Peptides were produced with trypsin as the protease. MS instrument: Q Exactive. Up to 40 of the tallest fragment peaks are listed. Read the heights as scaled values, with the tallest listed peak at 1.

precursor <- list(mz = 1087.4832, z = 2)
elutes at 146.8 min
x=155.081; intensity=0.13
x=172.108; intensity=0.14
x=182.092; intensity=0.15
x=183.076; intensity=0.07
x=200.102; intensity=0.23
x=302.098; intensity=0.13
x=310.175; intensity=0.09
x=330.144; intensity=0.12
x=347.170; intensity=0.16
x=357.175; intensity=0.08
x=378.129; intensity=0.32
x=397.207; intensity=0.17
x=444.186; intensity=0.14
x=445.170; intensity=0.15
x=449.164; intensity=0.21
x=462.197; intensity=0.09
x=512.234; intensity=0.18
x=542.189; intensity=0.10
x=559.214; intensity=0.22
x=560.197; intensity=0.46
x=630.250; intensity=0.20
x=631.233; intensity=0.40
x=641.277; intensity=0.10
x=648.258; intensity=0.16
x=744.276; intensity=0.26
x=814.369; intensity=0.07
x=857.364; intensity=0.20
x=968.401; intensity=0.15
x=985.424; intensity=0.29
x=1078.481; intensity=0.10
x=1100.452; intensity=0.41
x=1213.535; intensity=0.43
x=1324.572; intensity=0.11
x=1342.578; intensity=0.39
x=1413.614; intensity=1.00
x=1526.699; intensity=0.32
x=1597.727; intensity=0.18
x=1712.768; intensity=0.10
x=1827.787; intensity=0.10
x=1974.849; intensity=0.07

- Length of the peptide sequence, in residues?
  Length: 19 residues.

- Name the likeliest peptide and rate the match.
  QAFDDAIAELDQLCEDSYK, probability 0.99

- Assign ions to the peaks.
  172.108 (a2), 182.092 (b2-H2O), 183.076 (b2-NH3), 200.102 (b2), 302.098 (int DDA), 310.175 (y2), 330.144 (b3-NH3), 347.170 (b3), 357.175 (int LDQ), 378.129 (int FDD), 397.207 (y3), 444.186 (b4-H2O), 445.170 (b4-NH3), 449.164 (int AFDD), 462.197 (b4), 512.234 (y4), 559.214 (b5-H2O), 560.197 (b5-NH3), 630.250 (b6-H2O), 631.233 (b6-NH3), 641.277 (y5), 648.258 (b6), 744.276 (y6), 814.369 (b8-H2O), 857.364 (y7), 968.401 (y8-NH3), 985.424 (y8), 1078.481 (p-H2O(2+)), 1100.452 (y9), 1213.535 (y10), 1324.572 (y11-H2O), 1342.578 (y11), 1413.614 (y12), 1526.699 (y13), 1597.727 (y14), 1712.768 (y15), 1827.787 (y16), 1974.849 (y17)

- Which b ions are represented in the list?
  b2, b3, b4 and b6.

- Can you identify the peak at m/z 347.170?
  The ion observed at m/z 347.170 is b3. It represents the first 3 residues (QAF), charge 1+.

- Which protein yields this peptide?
  14-3-3 domain-containing protein (ywhaq, A0A671YPV9), residues 242 to 260.

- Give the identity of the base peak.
  The peak at m/z 1413.614 is y12: the last 12 residues (AELDQLCEDSYK), charge 1+.